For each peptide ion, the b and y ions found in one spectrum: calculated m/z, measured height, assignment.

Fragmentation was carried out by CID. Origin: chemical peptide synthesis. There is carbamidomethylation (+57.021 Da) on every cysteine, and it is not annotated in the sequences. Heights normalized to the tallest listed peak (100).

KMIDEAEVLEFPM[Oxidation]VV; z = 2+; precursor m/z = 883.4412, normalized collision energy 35
364.1901 -- 3 y(3)+
373.2268 -- 4 b(3)+
409.1917 -- 1 b(7)++
461.2428 -- 59 y(4)+
488.2537 -- 4 b(4)+
579.7892 -- 2 b(10)++
608.3112 -- 57 y(5)+
617.2963 -- 6 b(5)+
653.3234 -- 8 b(11)++
688.3334 -- 12 b(6)+
701.8498 -- 7 b(12)++
737.3538 -- 16 y(6)+
775.3675 -- 27 b(13)++
817.3760 -- 20 b(7)+
824.9017 -- 95 b(14)++
850.4379 -- 63 y(7)+
916.4445 -- 53 b(8)+
949.5063 -- 13 y(8)+
1029.5286 -- 50 b(9)+
1078.5490 -- 11 y(9)+
1149.5861 -- 5 y(10)+
1158.5710 -- 83 b(10)+
1278.6287 -- 4 y(11)+
1305.6395 -- 100 b(11)+
1393.6555 -- 3 y(12)+
1549.7277 -- 3 b(13)+

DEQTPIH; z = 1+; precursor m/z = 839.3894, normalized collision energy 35
269.1608 -- 2 y(2)+
366.2136 -- 100 y(3)+
373.1354 -- 4 b(3)+
467.2613 -- 19 y(4)+
474.1831 -- 26 b(4)+
571.2358 -- 8 b(5)+
595.3198 -- 9 y(5)+
684.3199 -- 24 b(6)+
724.3624 -- 38 y(6)+

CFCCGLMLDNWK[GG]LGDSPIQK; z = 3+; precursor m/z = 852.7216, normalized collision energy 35
275.1714 -- 4 y(2)+
308.1064 -- 9 b(2)+
372.6980 -- 2 y(7)++
388.2554 -- 2 y(3)+
429.2400 -- 3 y(8)++
468.1370 -- 19 b(3)+
485.3082 -- 29 y(4)+
550.3090 -- 17 y(9)++
572.3402 -- 58 y(5)+
628.1677 -- 6 b(4)+
643.3486 -- 17 y(10)++
685.1891 -- 5 b(5)+
687.3672 -- 16 y(6)+
700.3701 -- 14 y(11)++
744.3887 -- 100 y(7)+
757.8835 -- 17 y(12)++
798.2732 -- 22 b(6)+
814.4255 -- 35 y(13)++
857.4727 -- 28 y(8)+
879.9458 -- 41 y(14)++
906.8881 -- 5 b(13)++
929.3137 -- 19 b(7)+
935.3988 -- 2 b(14)++
936.4879 -- 11 y(15)++
964.9986 -- 18 y(16)++
992.9123 -- 8 b(15)++
1036.4282 -- 13 b(16)++
1042.3977 -- 14 b(8)+
1045.0139 -- 24 y(17)++
1084.9547 -- 1 b(17)++
1099.6106 -- 19 y(9)+
1125.0292 -- 43 y(18)++
1141.4967 -- 4 b(18)++
1157.4247 -- 12 b(9)+
1198.5635 -- 4 y(19)++
1205.5260 -- 10 b(19)++
1271.4675 -- 6 b(10)+
1285.6899 -- 3 y(10)+
1399.7328 -- 4 y(11)+
1457.5469 -- 7 b(11)+
1514.7598 -- 3 y(12)+
1627.8439 -- 1 y(13)+

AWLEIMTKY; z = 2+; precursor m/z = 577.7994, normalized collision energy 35
182.0812 -- 30 y(1)+
258.1237 -- 17 b(2)+
310.1761 -- 6 y(2)+
371.2078 -- 8 b(3)+
411.2238 -- 6 y(3)+
449.2411 -- 2 y(7)++
487.2624 -- 54 b(8)++
500.2504 -- 18 b(4)+
542.2643 -- 12 y(4)+
613.3344 -- 28 b(5)+
655.3484 -- 5 y(5)+
744.3749 -- 16 b(6)+
784.3909 -- 12 y(6)+
845.4226 -- 27 b(7)+
897.4750 -- 21 y(7)+
973.5176 -- 100 b(8)+

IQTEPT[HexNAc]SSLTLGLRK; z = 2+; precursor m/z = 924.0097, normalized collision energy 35
303.2139 -- 9 y(2)+
343.1976 -- 10 b(3)+
416.2980 -- 2 y(3)+
444.2873 -- 3 y(8)++
472.2402 -- 28 b(4)+
473.3195 -- 41 y(4)+
487.8033 -- 2 y(9)++
569.2930 -- 3 b(5)+
586.4035 -- 40 y(5)+
687.4512 -- 26 y(6)+
688.3932 -- 28 y(11)++
752.9145 -- 10 y(12)++
800.5353 -- 23 y(7)+
803.4384 -- 75 y(13)++
850.9569 -- 5 b(14)++
867.4677 -- 6 y(14)++
873.4200 -- 6 b(6)+
887.5673 -- 14 y(8)+
960.4520 -- 1 b(7)+
974.5993 -- 15 y(9)+
1261.6158 -- 1 b(10)+
1278.7263 -- 3 y(10)+
1375.7792 -- 100 y(11)+
1504.8217 -- 9 y(12)+
1605.8694 -- 19 y(13)+
1700.9065 -- 2 b(14)+

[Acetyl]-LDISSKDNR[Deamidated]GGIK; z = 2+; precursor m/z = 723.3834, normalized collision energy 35
260.1969 -- 1 y(2)+
271.1288 -- 5 b(2)+
317.2183 -- 5 y(3)+
374.2398 -- 100 y(4)+
384.2129 -- 18 b(3)+
444.7485 -- 2 y(8)++
471.2449 -- 12 b(4)+
488.2645 -- 3 y(9)++
531.3250 -- 10 y(5)+
558.2770 -- 6 b(5)+
565.2778 -- 2 b(10)++
588.3226 -- 35 y(11)++
593.7886 -- 7 b(11)++
645.3679 -- 32 y(6)+
645.8361 -- 7 y(12)++
650.3306 -- 7 b(12)++
686.3719 -- 4 b(6)+
760.3948 -- 21 y(7)+
801.3989 -- 29 b(7)+
888.4897 -- 11 y(8)+
915.4418 -- 7 b(8)+
975.5218 -- 14 y(9)+
1062.5538 -- 27 y(10)+
1072.5270 -- 2 b(9)+
1129.5483 -- 1 b(10)+
1175.6378 -- 1 y(11)+
1186.5698 -- 3 b(11)+
1299.6539 -- 5 b(12)+

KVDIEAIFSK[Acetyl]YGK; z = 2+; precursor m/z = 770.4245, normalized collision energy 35
343.1976 -- 16 b(3)+
367.1976 -- 26 y(3)+
386.2054 -- 1 y(6)++
456.2816 -- 14 b(4)+
478.2660 -- 1 y(8)++
537.3031 -- 22 y(4)+
542.7873 -- 9 y(9)++
585.3243 -- 20 b(5)+
599.3293 -- 1 y(10)++
624.3351 -- 56 y(5)+
656.3614 -- 25 b(6)+
668.8610 -- 1 b(11)++
697.3718 -- 2 b(12)++
706.3770 -- 3 y(12)++
884.4876 -- 55 y(7)+
916.5139 -- 31 b(8)+
955.5247 -- 99 y(8)+
1003.5459 -- 13 b(9)+
1084.5674 -- 100 y(9)+
1173.6514 -- 21 b(10)+
1197.6514 -- 50 y(10)+
1312.6783 -- 90 y(11)+
1336.7147 -- 24 b(11)+
1393.7362 -- 11 b(12)+
1411.7467 -- 50 y(12)+

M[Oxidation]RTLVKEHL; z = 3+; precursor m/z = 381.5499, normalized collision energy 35
132.1019 -- 5 y(1)+
263.6528 -- 5 y(4)++
269.1608 -- 3 y(2)+
304.1438 -- 1 b(2)+
313.1870 -- 7 y(5)++
369.7291 -- 1 y(6)++
398.2034 -- 5 y(3)+
405.1915 -- 4 b(3)+
437.7444 -- 2 b(7)++
498.3035 -- 8 y(8)++
506.2738 -- 100 b(8)++
518.2755 -- 17 b(4)+
526.2984 -- 17 y(4)+
617.3439 -- 6 b(5)+
625.3668 -- 5 y(5)+